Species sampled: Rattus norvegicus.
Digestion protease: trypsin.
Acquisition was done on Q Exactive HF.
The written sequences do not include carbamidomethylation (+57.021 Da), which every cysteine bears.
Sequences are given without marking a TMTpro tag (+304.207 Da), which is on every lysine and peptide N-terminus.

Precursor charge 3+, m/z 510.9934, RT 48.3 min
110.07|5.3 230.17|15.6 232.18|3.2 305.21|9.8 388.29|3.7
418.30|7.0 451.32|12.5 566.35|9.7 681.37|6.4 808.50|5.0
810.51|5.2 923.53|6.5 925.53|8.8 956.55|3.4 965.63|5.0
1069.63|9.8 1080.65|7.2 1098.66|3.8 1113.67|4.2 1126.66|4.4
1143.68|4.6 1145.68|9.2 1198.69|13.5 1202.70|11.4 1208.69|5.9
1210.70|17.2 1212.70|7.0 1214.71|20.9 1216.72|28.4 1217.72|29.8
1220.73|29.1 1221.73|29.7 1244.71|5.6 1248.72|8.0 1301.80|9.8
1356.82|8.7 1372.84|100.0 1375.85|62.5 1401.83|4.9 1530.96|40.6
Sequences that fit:
1) LAFIPHPK | fair
Neutral mass: 1529.958 Da
Peaks accounted for:
451.32  y1 +K
1113.67  y7
418.30  b1 +L
1080.65  b7
1530.96  parent
110.07  imm(H)
305.21  whole tag